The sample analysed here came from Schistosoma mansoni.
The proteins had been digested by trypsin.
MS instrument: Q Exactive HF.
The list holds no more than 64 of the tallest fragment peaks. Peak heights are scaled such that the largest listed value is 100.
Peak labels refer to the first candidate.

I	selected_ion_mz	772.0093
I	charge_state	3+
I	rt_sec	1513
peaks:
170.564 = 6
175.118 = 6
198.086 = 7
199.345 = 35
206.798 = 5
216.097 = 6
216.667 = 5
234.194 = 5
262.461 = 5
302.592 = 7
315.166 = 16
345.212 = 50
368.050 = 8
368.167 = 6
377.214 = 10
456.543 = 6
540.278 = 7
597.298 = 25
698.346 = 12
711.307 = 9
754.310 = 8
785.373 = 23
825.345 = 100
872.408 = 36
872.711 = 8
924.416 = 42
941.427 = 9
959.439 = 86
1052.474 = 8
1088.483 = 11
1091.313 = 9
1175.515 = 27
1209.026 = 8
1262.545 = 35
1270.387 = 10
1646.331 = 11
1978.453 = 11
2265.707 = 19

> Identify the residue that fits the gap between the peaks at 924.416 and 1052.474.
A difference of 128.058 is observed; it matches glutamine (Q), residue mass 128.059.

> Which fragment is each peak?
175.118: y1 +R, 377.214: y3 +TT, 540.278: y4 +Y, 597.298: y5 +G, 698.346: y6 +T, 785.373: y7 +S, 872.408: y8 +S, 959.439: y9 +S, 1088.483: y10 +E, 1175.515: y11 +S, 1262.545: y12 +S, 754.310: b7, 825.345: b8 +A, 924.416: b9 +V, 1052.474: b10 +Q, 941.427: y9-18, 198.086: int QS-18, 216.097: int QS, 315.166: int VQS

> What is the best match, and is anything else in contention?
NVHSNSDAVQSSESSSTGYTTR [99%]

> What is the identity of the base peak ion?
m/z 825.345 corresponds to b8, i.e. the first 8 residues (NVHSNSDA), charge 1+.